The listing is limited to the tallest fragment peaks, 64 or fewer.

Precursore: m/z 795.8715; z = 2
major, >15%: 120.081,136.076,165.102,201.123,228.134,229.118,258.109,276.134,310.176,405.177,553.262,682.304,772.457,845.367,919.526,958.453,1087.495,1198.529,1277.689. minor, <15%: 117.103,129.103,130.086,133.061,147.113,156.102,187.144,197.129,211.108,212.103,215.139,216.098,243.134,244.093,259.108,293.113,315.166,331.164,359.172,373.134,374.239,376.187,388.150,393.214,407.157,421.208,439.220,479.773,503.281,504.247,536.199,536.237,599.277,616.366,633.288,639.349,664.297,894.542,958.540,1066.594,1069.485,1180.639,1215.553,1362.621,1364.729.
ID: DIFQEIYENEYK
Reliability: 99%
PTMs: none
Elemental formula: C73H103N15O25
Precursor error: +2.2 ppm
Intensity explained: 73%
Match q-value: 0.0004
Stretches of unproven order: D1-I2
Marked peaks: immonium F at 120.08, a2+ at 201.12, y6+ at 845.37, internal FQ at 276.13, b2+ at 229.12, y8+ at 1087.50, y7+ at 958.45, y4+ at 553.26, y2+ at 310.18, immonium Y at 136.08, internal FQE at 405.18, y5+ at 682.30, y9-NH3+ at 1198.53, internal QE at 258.11, y1+ at 147.11, y1-H2O+ at 129.10, y10+ at 1362.62, y9+ at 1215.55, internal EN at 244.09, b3+ at 376.19, b5+ at 633.29, b2-H2O+ at 211.11, internal YENE at 536.20, y9-H2O++ at 599.28, internal EI-CO at 215.14, y8-H2O+ at 1069.49, y1-NH3+ at 130.09, internal EN-CO at 216.10, internal YEN at 407.16, internal YE at 293.11, y3-H2O+ at 421.21, y3+ at 439.22, internal ENE at 373.13, y4-NH3+ at 536.24, y5-H2O+ at 664.30, b4+ at 504.25, internal EI at 243.13

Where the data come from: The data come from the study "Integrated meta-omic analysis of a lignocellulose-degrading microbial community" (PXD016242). Conditions of this sample: organism: SEM1b microbial consortium (Ruminiclostridium thermocellum, Coprothermobacter proteolyticus, Methanothermobacter thermautotrophicus and others); material: cells from culture; medium: spruce cellulose medium; time: 38 h. Cleavage enzyme: trypsin. Recorded with HCD fragmentation (instrument: Q Exactive).